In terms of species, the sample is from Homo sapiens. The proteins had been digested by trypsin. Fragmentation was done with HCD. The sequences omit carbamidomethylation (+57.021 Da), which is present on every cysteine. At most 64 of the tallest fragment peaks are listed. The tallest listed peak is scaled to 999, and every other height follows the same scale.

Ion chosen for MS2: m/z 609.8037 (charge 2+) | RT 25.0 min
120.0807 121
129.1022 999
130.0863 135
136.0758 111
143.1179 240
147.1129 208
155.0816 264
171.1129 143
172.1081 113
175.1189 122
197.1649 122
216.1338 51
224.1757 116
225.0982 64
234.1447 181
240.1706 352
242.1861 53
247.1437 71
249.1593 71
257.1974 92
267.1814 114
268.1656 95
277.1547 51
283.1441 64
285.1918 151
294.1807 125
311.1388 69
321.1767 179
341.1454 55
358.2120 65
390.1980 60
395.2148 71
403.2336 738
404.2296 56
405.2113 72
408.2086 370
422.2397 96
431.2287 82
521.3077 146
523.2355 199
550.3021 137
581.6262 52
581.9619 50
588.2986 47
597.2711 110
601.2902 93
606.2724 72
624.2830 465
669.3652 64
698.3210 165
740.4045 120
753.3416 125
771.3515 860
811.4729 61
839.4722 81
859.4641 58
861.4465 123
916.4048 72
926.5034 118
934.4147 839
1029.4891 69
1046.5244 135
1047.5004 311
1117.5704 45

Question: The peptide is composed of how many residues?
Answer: Peptide length = 10 residues.

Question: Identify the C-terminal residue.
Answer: The residue is lysine (K).

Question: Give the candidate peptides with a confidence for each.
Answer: (carb)-KIYFTDSSSK - 0.99

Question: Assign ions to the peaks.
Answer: imm F (120.0807); y1-H2O (129.1022); y1-NH3 (130.0863); imm Y (136.0758); y1 (147.1129); b1 (172.1081); y2-H2O (216.1338); y2 (234.1447); int(IY-CO) (249.1593); a2 (257.1974); b2-H2O (267.1814); b2-NH3 (268.1656); int(IY) (277.1547); int(YF-CO) (283.1441); b2 (285.1918); int(YF) (311.1388); y3 (321.1767); y4-H2O (390.1980); y4 (408.2086); b3-NH3 (431.2287); y5 (523.2355); precursor-NH3 2+ (601.2902); y6-H2O (606.2724); y6 (624.2830); y7-H2O (753.3416); y7 (771.3515); y8-H2O (916.4048); y8 (934.4147); y9-H2O (1029.4891); y9 (1047.5004)

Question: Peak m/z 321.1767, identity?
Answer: m/z 321.1767 = y3; the last 3 residues (SSK), charge 1+.